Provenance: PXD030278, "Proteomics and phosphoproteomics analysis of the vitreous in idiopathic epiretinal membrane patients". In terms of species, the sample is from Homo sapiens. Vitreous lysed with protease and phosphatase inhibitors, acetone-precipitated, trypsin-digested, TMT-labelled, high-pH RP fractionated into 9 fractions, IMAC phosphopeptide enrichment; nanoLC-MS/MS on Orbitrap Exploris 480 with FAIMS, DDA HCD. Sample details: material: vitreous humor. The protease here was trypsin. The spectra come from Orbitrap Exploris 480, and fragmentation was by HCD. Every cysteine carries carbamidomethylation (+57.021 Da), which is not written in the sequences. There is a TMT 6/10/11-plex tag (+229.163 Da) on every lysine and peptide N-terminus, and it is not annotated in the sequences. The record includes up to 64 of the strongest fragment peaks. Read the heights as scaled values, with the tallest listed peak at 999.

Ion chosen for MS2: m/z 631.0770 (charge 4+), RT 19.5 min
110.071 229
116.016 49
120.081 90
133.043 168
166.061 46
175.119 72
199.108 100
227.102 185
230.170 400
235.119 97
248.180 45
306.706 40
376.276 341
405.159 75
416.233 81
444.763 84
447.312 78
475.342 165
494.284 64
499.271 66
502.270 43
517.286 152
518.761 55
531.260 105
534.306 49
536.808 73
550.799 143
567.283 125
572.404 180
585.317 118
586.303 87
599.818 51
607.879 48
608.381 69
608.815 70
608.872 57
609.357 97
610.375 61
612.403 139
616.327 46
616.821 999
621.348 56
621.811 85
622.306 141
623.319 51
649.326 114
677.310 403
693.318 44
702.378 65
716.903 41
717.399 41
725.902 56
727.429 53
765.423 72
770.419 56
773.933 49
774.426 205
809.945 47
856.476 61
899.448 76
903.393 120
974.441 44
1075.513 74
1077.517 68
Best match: EGTCPEAP[Oxidation]TDECKPVK [uncertain] or EGTCPEAPTDECKP[Oxidation]VK [outside chance]
The fragments leave the site open.
Precursor neutral mass: 2520.279 Da
Assigned peaks (best match): 133.043: immonium C(cam); 230.170: tag ion; 376.276: y(1); 416.233: b(2); 475.342: y(2); 499.271: b(3)-H2O; 517.286: b(3); 677.310: b(4); 765.423: y(9)-H2O++; 774.426: y(9)++; 809.945: y(10)++; 974.441: b(7)